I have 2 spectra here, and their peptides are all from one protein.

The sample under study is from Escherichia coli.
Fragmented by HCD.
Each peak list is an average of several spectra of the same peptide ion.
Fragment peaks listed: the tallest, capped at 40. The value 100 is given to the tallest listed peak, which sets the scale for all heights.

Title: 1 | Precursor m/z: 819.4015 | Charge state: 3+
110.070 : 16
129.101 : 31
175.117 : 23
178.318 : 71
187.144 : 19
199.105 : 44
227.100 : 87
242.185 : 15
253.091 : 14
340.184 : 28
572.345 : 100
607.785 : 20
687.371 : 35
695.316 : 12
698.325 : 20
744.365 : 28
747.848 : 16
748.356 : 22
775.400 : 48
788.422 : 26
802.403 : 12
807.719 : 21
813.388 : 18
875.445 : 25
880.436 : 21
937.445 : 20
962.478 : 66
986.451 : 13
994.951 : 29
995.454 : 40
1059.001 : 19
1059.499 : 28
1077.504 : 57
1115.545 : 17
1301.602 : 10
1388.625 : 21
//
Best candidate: PELKDDKEISSHDSSTN[Deamidated]GLINR (almost certain, 98%)
Marked peaks: y1 (175.117), y5 (572.345), y6 (687.371), y7 (788.422), y8 (875.445), y9 (962.478), y10 (1077.504), y11²⁺ (607.785), y12 (1301.602), y13 (1388.625), y17²⁺ (937.445), y18²⁺ (994.951), y19²⁺ (1059.001), y20²⁺ (1115.545), b2 (227.100), b3 (340.184), b6 (698.325), b13²⁺ (747.848), y10-H2O (1059.499), a2 (199.105), precursor-H2O³⁺ (813.388), internal LK (242.185), internal HD (253.091), immonium H (110.070), b13²⁺+i (748.356), y18²⁺+i (995.454)

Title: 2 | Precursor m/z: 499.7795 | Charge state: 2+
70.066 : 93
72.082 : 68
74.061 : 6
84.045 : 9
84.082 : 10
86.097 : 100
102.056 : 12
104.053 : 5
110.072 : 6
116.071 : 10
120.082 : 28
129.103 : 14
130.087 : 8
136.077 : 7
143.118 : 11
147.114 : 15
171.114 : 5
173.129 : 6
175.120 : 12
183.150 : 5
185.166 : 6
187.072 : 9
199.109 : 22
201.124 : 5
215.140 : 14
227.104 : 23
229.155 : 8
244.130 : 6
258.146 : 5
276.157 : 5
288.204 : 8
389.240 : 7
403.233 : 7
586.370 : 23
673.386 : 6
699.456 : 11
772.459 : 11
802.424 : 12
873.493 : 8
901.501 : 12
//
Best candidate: PEVNAVLEK (almost certain, 99%)
Marked peaks: y1 (147.114), y2 (276.157), y3 (389.240), y6 (673.386), y7 (772.459), y8 (901.501), b2 (227.104), y1-H2O (129.103), y1-NH3 (130.087), y2-H2O (258.146), a2 (199.109), internal AV-CO (143.118), internal AV (171.114), immonium P (70.066), immonium V (72.082), immonium E-H2O (84.045), immonium K-NH3 (84.082), immonium L/I (86.097), immonium E (102.056)

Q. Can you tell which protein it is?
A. Glucose-6-phosphate isomerase (pgi, P0A6T1).

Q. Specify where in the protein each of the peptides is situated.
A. PEVNAVLEK (118-126), PELKDDKEISSHDSSTNGLINR (522-543).

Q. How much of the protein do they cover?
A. 31 of 549 residues (6%).